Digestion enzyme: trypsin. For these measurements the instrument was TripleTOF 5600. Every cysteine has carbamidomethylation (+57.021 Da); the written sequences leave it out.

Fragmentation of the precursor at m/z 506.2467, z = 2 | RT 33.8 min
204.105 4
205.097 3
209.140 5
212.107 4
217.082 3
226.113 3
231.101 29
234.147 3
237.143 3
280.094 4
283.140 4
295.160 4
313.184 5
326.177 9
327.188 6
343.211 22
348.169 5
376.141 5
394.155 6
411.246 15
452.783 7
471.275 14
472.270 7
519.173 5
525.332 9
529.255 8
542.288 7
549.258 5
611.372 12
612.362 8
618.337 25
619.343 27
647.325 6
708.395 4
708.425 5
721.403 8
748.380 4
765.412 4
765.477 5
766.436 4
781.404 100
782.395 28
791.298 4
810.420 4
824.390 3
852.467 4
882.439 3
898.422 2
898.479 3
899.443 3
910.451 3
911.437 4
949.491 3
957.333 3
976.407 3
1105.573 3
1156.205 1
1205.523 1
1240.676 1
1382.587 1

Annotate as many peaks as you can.
  343.21 y3 +PAR
  471.28 y4 +Q
  618.34 y5 +F
  781.40 y6 +Y
  910.45 y7 +E
  231.10 b2 +TE
  394.16 b3 +Y
  326.18 y3-NH3

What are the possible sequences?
{"TEYFQPAR": "98%"}

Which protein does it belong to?
Collagen type VI alpha 6 chain (A0A8C7NLH4), residues 1023 to 1030; it is shared, with other genes numbering 3.

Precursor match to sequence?
Error in ppm: -3.3 (calculated m/z 506.2483).

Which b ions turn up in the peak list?
b2 and b3.